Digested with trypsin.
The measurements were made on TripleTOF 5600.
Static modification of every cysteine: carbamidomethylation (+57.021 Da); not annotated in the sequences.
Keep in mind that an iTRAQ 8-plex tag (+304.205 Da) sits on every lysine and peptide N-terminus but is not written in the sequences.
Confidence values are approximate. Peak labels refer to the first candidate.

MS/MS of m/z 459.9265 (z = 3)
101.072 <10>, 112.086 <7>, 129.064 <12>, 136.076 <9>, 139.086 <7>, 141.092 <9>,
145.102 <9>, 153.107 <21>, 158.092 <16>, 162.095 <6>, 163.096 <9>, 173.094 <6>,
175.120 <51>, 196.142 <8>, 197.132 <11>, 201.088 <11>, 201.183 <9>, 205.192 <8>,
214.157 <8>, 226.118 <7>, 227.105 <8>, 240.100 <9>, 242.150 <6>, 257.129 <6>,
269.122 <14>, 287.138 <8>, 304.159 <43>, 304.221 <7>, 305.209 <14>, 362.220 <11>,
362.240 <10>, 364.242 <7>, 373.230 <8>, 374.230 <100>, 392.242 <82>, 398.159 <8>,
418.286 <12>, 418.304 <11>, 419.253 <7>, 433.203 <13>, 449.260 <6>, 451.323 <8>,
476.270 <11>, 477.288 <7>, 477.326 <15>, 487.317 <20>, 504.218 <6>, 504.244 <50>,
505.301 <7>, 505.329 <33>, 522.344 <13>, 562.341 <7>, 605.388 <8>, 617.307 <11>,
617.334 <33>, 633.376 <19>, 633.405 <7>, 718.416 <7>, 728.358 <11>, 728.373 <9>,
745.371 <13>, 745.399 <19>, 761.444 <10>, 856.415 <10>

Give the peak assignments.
{"175.120": "y1+", "304.159": "y2+", "433.203": "y3+", "504.244": "y4+", "617.334": "y5+", "745.371": "y6+", "392.242": "b1+", "505.329": "b2+", "633.376": "b3+", "761.444": "b4+", "158.092": "y1-NH3+", "287.138": "y2-NH3+", "728.358": "y6-NH3+", "856.415": "y7-NH3+", "487.317": "b2-H2O+", "477.326": "a2+", "605.388": "a3+", "201.088": "int(AE)", "242.150": "int(LQ)", "101.072": "imm Q", "112.086": "imm R-NH3", "305.209": "tag ion"}

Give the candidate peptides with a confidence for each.
SLQQLAEER [0.99]

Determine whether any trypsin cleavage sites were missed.
It has none.

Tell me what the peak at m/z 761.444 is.
m/z 761.444 corresponds to b4+, i.e. the first 4 residues (SLQQ), charge 1+.